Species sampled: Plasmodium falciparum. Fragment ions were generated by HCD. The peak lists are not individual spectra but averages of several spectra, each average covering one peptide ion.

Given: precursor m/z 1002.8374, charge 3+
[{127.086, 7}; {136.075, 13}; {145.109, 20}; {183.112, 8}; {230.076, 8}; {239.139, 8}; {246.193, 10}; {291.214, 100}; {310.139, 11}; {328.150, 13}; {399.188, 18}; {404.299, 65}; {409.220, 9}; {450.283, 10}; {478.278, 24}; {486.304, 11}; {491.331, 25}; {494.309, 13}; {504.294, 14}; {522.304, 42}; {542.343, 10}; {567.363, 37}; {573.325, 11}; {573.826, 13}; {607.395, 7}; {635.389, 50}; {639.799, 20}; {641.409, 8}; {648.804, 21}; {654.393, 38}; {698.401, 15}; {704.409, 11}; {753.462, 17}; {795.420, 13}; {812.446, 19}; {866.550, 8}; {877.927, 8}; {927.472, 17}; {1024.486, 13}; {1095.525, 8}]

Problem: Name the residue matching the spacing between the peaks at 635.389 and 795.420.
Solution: The residue matching the gap of 160.031 is cysteine (C) with carbamidomethylation, residue mass 160.031.

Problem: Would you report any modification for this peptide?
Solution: Yes, the peptide has an iTRAQ 4-plex tag on the N-terminus, carbamidomethylation on C5 and an iTRAQ 4-plex tag on K23.

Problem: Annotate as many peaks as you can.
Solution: y1 at 291.214, y2 at 404.299, y3 at 567.363, y4 at 698.401, y5 at 812.446, y6 at 927.472, b2 at 409.220, b3 at 522.304, b4 at 635.389, b5 at 795.420, b7 at 1024.486, b8 at 1095.525, b3-H2O at 504.294, a3 at 494.309, a4 at 607.395, internal-ND at 230.076, imm Y at 136.075, tag ion at 145.109

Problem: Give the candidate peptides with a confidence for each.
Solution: (itraq4)-YTILC(cam)NDANSVMNILNVDNMYIK(itraq4)
ID confidence: confident, 99%
Other possibilities: none

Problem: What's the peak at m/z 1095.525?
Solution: The signal at m/z 1095.525 is annotated b8: the first 8 residues (YTILCNDA), charge 1+.

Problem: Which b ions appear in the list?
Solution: b2, b3, b4, b5, b7 and b8.

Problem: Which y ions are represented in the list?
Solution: y1, y2, y3, y4, y5 and y6.